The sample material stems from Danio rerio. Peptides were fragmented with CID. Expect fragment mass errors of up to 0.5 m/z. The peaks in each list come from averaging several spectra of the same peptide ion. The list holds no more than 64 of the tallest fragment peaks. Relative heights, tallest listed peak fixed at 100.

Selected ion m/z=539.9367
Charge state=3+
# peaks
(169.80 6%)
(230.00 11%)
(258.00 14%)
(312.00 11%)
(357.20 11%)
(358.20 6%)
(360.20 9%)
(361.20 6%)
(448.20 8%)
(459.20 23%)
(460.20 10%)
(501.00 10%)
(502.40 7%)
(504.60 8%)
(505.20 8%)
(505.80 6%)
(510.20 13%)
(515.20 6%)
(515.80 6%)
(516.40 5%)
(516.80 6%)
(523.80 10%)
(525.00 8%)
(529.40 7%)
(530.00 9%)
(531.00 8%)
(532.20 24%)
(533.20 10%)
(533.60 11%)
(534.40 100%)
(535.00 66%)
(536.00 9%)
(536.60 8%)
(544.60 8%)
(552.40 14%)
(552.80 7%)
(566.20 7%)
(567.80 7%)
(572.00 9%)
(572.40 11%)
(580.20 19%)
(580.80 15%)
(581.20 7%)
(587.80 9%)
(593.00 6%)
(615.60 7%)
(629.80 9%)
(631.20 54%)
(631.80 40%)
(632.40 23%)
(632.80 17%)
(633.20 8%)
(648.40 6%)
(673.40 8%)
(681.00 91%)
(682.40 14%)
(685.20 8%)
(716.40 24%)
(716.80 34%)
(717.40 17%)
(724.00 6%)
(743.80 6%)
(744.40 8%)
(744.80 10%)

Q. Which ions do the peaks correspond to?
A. [(258.00, "b(2)+"), (357.20, "b(3)+"), (360.20, "y(3)+"), (448.20, "y(7)++"), (459.20, "y(4)+"), (515.20, "b(5)+"), (516.80, "y(8)++"), (523.80, "b(9)++"), (552.40, "y(9)++"), (572.40, "y(5)+"), (580.20, "b(10)++"), (587.80, "y(10)++"), (629.80, "b(11)++"), (631.20, "y(11)++"), (681.00, "y(12)++"), (716.80, "y(13)++")]

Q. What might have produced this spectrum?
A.
1) WAVSAAHC[+57.0215]YLVANR (prob. 99%)

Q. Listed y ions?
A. y3, y4, y5, y7, y8, y9, y10, y11, y12 and y13.

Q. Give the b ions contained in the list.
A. b2, b3, b5, b9, b10 and b11.

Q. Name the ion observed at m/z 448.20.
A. m/z 448.20 represents y(7)++, namely the last 7 residues (CYLVANR), charge 2+.